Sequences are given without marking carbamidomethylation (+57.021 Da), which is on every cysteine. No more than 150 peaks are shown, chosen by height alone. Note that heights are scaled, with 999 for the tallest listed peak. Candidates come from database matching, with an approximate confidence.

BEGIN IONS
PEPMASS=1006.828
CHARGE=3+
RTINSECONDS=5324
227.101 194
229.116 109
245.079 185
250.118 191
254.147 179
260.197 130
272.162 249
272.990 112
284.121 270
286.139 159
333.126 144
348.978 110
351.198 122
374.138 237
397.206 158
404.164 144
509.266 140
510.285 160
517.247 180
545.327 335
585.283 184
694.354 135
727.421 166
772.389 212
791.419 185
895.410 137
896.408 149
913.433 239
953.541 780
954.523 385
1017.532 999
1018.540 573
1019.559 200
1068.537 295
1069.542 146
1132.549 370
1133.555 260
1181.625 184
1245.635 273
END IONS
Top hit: ALSMNPDAILFDEPTSALDPEM[Oxidation]VGEVLK
Confidence in the match: 0.90
PTMs: oxidation on M22
Molecular formula: C132H212N30O46S2
Calculated mass: 3017.4613 Da
Explained intensity: 59%
Bonds covered: 9 of 27
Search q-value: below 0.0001
Taxon: Streptococcus pneumoniae
Precursor neutral mass: 3017.462 Da
Residues whose order the peaks leave open: A1-S3, M4-N5, P6-I9, L10-A17, P20-E21, M22-V23, G24-V26, L27-K28
Peak labels: y9 (1017.532) | y9 isotope (1018.540) | y10 (1132.549) | y5 (545.327) | y11 (1245.635) | internal PDA (284.121) | y10 isotope (1133.555) | b3 (272.162) | b9 (913.433) | internal PEM[Oxidation] (374.138) | internal EP (227.101) | y7 (791.419) | internal PTSALD (585.283) | b5 (517.247) | b3-H2O (254.147) | internal PTS (286.139) | internal PDAI (397.206) | b9-NH3 (896.408) | y9++ (509.266) | y2 (260.197) | internal LD (229.116)

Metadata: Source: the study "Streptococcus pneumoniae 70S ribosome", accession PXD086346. The sample was taken from Streptococcus pneumoniae TIGR4. Recorded for this sample: strain: TIGR4; material: purified 70S ribosome; extract: in-gel trypsin digest, three gel slices. Proteins were proteolysed with trypsin. MS used: Q Exactive HF.